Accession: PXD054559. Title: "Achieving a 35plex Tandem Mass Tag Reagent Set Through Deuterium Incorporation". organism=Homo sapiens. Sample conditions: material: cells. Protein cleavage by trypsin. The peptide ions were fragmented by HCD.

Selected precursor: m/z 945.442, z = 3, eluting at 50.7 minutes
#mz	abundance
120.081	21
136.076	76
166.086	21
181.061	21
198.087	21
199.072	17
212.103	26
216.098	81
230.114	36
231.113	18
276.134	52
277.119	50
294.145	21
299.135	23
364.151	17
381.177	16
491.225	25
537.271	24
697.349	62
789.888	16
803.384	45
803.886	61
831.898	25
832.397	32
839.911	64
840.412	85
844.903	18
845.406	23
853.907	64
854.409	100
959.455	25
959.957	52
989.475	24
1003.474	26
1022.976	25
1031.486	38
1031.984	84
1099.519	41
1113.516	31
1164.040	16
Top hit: (+304.21)-GGYDGYRPSFSNTPNSGYTQSQF
Probability: 0.90
Next best: none close
Modifications: a TMTpro tag on the N-terminus
Molecular formula: C119[13C]7H177N31[15N]2O42
Monoisotopic mass: 2833.2904 Da
Explained intensity: 73%
Bond coverage: 9 of 22
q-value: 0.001
From protein: Caprin-1 (CAPRIN1, Q14444)
Residues: 634-656
Specificity: one end was not made by the enzyme
Order taken from the database: G1-D4, G5-R7, P8-N12, P14-N15, S16-G17, Y18-Q20
Matched peaks:
120.081,immonium F
136.076,immonium Y
166.086,y1
198.087,NT-H2O internal
212.103,PN internal
216.098,NT internal
230.114,TQ internal
276.134,y2-H2O
277.119,y2-NH3
294.145,y2
299.135,PNS internal
364.151,y3-NH3
381.177,y3
491.225,y4-H2O
537.271,b7++
697.349,b4
803.384,b12++
803.886,b12++ 13C
844.903,b13-H2O++
845.406,b13-H2O++ 13C
853.907,b13++
854.409,b13++ 13C
959.455,b15++
959.957,b15++ 13C
1022.976,b17-NH3++
1031.486,b17++
1031.984,b17++ 13C